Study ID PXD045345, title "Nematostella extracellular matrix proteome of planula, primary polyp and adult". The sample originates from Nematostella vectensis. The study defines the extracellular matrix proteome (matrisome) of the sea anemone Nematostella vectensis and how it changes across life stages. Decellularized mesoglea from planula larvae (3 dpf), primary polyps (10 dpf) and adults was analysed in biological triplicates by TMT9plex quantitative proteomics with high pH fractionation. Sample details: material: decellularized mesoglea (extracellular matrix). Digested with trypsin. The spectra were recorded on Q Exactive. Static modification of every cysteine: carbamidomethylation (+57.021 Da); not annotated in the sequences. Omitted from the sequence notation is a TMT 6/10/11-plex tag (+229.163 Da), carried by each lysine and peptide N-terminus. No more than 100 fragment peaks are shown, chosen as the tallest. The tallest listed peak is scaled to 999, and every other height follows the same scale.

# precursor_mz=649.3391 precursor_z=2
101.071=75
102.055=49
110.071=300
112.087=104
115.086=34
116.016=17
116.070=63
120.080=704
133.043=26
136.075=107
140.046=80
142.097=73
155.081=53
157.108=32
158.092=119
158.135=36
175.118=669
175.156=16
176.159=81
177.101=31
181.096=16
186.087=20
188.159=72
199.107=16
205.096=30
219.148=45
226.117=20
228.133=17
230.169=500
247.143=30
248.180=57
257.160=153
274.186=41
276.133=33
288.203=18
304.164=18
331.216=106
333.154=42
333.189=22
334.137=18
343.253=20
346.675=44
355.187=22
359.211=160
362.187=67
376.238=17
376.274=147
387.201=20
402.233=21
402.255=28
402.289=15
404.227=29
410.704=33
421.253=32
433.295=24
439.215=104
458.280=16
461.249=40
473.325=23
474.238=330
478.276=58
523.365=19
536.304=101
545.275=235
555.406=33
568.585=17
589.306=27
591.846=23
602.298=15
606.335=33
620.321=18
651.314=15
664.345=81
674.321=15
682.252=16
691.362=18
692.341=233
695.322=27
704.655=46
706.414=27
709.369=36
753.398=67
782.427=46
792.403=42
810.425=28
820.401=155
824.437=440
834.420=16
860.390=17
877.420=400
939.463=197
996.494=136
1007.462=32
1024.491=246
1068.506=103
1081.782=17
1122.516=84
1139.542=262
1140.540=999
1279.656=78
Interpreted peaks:
- y1, 175.118
- y2, 274.186
- y3, 421.253
- y4, 478.276
- y5, 606.335
- y6, 753.398
- y7, 824.437
- y8, 939.463
- b1, 359.211
- b2, 474.238
- b3, 545.275
- b4, 692.341
- b5, 820.401
- b6, 877.420
- b7, 1024.491
- y1-H2O, 157.108
- y1-NH3, 158.092
- y2-NH3, 257.160
- y3-NH3, 404.227
- y4-NH3, 461.249
- y5-NH3, 589.306
- b6-NH3, 860.390
- b7-NH3, 1007.462
- a1, 331.216
- a4, 664.345
- a5, 792.403
- a7, 996.494
- internal-GF-CO, 177.101
- internal-QG, 186.087
- internal-GF, 205.096
- internal-FV-CO, 219.148
- internal-FV, 247.143
- internal-FQ, 276.133
- internal-GFV, 304.164
- internal-FQG, 333.154
- internal-DAF, 334.137
- Imm-Q, 101.071
- Imm-E, 102.055
- Imm-R-NH3, 112.087
- Imm-F, 120.080
- cleaved tag, 230.169
Possible peptides:
#1 EDAFQGFVR, probability 99%
Molecular formula: C56[13C]4H89N14[15N]O17
Share of listed intensity explained: 61%
Cleavages seen: 8 of 8
Organism: Nematostella vectensis
Observed mass: 1296.664 Da
Order not fixed by the main ion series: none